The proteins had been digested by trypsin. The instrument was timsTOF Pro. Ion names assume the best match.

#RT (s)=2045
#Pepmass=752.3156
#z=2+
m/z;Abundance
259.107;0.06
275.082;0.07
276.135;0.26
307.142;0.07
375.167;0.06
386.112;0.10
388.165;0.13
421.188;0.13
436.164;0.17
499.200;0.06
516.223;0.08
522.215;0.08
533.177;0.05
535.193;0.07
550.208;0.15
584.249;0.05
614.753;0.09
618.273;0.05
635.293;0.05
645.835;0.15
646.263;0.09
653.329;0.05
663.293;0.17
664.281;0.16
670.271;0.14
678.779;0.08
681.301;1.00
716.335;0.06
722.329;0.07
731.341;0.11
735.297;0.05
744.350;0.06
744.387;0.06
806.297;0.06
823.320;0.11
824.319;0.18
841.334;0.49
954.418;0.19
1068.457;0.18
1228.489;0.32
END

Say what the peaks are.
307.142	y2 +C(cam)K
421.188	y3 +N
584.249	y4 +Y
681.301	y5 +P
841.334	y6 +C(cam)
954.418	y7 +L
1068.457	y8 +N
1228.489	y9 +C(cam)
614.753	y9^2
678.779	y10^2 +Q
276.135	b2 +FQ
436.164	b3 +C(cam)
550.208	b4 +N
663.293	b5 +L
823.320	b6 +C(cam)
664.281	y5-NH3
824.319	y6-NH3
670.271	y10-NH3^2
259.107	b2-NH3
533.177	b4-NH3
646.263	b5-NH3
806.297	b6-NH3
522.215	a4
635.293	a5
275.082	internal C(cam)N
375.167	internal PYN
388.165	internal C(cam)NL
516.223	internal QC(cam)NL
535.193	internal C(cam)PYN

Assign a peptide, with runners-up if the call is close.
FQC(cam)NLC(cam)PYNC(cam)K (confidence 99%)

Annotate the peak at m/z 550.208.
m/z 550.208 is assigned as b4, that is, the first 4 residues (FQCN), charge 1+.

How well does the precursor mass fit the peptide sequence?
That is an error of +4.1 ppm, since the calculated m/z is 752.3125.